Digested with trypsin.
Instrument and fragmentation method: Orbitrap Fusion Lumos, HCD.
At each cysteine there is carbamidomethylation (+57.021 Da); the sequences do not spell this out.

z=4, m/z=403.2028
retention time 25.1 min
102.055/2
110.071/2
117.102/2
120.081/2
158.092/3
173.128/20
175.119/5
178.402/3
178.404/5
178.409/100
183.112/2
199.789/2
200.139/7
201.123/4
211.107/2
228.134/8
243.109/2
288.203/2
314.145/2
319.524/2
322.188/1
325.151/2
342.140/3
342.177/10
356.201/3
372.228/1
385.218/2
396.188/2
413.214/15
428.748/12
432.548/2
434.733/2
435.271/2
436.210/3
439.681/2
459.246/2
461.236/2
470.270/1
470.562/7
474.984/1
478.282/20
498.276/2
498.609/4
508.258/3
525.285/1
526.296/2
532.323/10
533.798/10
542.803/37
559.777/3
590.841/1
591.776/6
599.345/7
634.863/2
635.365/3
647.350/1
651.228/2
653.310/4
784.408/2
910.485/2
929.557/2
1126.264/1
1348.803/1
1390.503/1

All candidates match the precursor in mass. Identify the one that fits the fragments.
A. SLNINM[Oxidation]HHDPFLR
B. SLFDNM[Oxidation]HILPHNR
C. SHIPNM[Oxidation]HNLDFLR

A, i.e. SLNINM[Oxidation]HHDPFLR. Matched b and y ions stand at 12 for A, 4 for B and 4 for C.

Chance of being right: 0.98
Fragment annotation: 110.071: immonium H; 120.081: immonium F; 158.092: y1-NH3; 173.128: a2; 175.119: y1; 183.112: b2-H2O; 201.123: b2; 288.203: y2; 432.548: y10(3+); 435.271: y3; 461.236: y7(2+); 470.562: y11(3+); 508.258: y12(3+); 532.323: y4; 559.777: y9-CH4SO(2+); 591.776: y9(2+); 647.350: y5; 784.408: y6